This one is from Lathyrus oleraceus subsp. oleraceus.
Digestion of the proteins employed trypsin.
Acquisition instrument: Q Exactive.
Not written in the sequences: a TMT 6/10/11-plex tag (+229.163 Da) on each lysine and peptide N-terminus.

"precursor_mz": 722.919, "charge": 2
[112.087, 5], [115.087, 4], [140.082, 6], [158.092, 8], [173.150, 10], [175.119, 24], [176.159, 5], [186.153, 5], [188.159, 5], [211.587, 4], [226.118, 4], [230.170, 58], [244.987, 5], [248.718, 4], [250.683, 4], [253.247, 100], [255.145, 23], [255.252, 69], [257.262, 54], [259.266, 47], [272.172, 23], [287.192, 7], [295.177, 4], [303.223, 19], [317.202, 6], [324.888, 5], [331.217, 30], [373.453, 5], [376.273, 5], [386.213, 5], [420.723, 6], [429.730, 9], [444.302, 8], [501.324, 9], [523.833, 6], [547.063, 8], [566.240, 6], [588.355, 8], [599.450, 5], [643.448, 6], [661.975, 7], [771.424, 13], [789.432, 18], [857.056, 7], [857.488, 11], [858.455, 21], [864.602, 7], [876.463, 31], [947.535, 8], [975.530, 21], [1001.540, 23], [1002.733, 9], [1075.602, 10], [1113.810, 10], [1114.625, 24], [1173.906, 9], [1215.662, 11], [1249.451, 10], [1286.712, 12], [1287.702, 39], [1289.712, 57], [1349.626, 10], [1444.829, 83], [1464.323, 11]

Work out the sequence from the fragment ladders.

The 2+ precursor at m/z 722.919 corresponds to a neutral mass of 1443.823 Da.

y series, read from the C-terminus, beginning at water plus a proton (19.018):
y1 175.119: +156.101 = R
y2 272.172: +97.053 = P
y? 857.488: +585.316 = a stretch that the mass alone does not identify
y? 1001.540: +144.052 = a gap that may be G + S (this step gives no order)
y? 1114.625: +113.085 = L/I
Remaining mass between the last y ion and MH+: 330.21 = T with the terminal +229.16

The b ions, taken from the N-terminus, build up from a proton (1.007):
b1 331.217: +330.210 = T with the terminal +229.16
b2 444.302: +113.085 = L/I
b3 501.324: +57.022 = G
b4 588.355: +87.031 = S
b? 789.432: +201.077 = a gap that may be N + S (this step gives no order)
b? 876.463: +87.031 = S
b? 975.530: +99.067 = V

Joining the ladders at b 975.530 and y 272.172: 198.14 = perhaps V + V

These steps get as far as TLGS[gap 201.077]SV[gap 198.14]PR, leaving the gaps open. Leu and Ile weigh the same, so both are written L.

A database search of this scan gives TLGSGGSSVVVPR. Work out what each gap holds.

201.077 Da is GGS, whose residues add up to 201.075.
198.14 Da is VV, whose residues add up to 198.137.
The peptide's calculated mass is 1443.825 Da.

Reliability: near certain
Ions assigned: y1 175.12; y2 272.17; y9 857.49; y11 1001.54; y12 1114.63; b1 331.22; b2 444.30; b3 501.32; b4 588.36; b7 789.43; b8 876.46; b9 975.53; y1-17 158.09; y2-17 255.15; b7-18 771.42; b8-18 858.46; a1 303.22; a9 947.54; p 1444.83; Imm-R-17 112.09; intact tag 230.17